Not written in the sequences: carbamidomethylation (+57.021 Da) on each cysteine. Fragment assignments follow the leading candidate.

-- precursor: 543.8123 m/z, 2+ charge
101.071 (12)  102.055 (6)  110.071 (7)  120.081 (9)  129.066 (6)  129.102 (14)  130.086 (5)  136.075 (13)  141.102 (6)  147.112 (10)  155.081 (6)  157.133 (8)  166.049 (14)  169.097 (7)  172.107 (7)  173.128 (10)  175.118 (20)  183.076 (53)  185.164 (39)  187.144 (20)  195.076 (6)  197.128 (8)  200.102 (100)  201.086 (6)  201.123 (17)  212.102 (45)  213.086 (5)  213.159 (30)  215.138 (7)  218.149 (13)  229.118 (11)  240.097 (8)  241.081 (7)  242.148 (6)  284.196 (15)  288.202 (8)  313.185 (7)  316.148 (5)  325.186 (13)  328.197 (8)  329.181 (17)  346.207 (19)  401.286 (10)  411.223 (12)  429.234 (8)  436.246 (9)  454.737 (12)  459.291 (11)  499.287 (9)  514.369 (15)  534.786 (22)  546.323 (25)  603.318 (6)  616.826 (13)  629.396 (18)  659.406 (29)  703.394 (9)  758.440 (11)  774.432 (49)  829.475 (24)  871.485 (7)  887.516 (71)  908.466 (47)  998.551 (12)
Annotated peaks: y(1) = 147.11, y(2) = 218.15, y(3) = 346.21, y(4) = 459.29, y(5) = 546.32, y(6) = 659.41, y(7) = 774.43, y(8) = 887.52, b(2) = 200.10, b(3) = 313.19, y(1)-H2O = 129.10, y(1)-NH3 = 130.09, y(2)-NH3 = 201.12, y(3)-H2O = 328.20, y(3)-NH3 = 329.18, y(9)-NH3 = 998.55, y(9)-H2O 2+ = 499.29, b(2)-NH3 = 183.08, a(2) = 172.11, internal LD = 229.12, internal QL = 242.15, internal DLS = 316.15, internal LDLS = 429.23, immonium Q = 101.07
Proposed sequence: AQLDLSLQAK, 0.99
Error: +1.8 ppm
Explained intensity: 49%
Cleavages seen: 8 of 9
Measured neutral mass: 1085.610 Da
Order not shown by the fragments: A1-Q2

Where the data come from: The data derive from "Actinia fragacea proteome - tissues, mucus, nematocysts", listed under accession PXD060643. Sampled organism(s): Actinia fragacea. Conditions of this sample: material: nematocysts; extract: SDT buffer protein extract, trypsin digest. Cleavage enzyme: trypsin. For these measurements the instrument was Q Exactive HF.